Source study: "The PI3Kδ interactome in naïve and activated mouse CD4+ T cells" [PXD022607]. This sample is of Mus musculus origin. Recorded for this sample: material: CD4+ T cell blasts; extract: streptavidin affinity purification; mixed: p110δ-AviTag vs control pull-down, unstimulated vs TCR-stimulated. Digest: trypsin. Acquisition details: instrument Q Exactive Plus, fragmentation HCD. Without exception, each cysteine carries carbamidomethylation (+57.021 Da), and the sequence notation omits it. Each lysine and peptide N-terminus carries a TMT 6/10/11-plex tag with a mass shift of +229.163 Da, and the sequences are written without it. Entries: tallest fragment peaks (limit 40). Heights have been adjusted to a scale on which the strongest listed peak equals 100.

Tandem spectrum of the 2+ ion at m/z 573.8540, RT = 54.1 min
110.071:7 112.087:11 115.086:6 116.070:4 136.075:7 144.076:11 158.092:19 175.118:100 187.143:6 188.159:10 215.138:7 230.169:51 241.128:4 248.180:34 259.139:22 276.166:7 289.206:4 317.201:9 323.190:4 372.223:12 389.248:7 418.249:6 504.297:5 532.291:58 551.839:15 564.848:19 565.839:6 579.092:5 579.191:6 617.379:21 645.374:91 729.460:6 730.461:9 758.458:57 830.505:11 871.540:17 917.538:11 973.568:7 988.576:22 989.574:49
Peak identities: {"imm. R-17": 112.087, "y1-17": 158.092, "y1": 175.118, "internal LT-28": 187.143, "internal LT": 215.138, "cleaved tag": 230.169, "y2-17": 259.139, "y2": 276.166, "a1": 289.206, "b1": 317.201, "y3-17": 372.223, "y3": 389.248, "b2": 418.249, "a3": 504.297, "b3": 532.291, "precursor-18^2+": 564.848, "a4": 617.379, "b4": 645.374, "y6": 729.460, "a5": 730.461, "b5": 758.458, "y7": 830.505, "b6": 871.540}
Leading candidate: STNLLLTR
Match confidence: 99%
Modifications: only the fixed ones | Calculated monoisotopic mass: 1145.6971 Da | Mass error: -3.2 ppm | Explained intensity: 73% | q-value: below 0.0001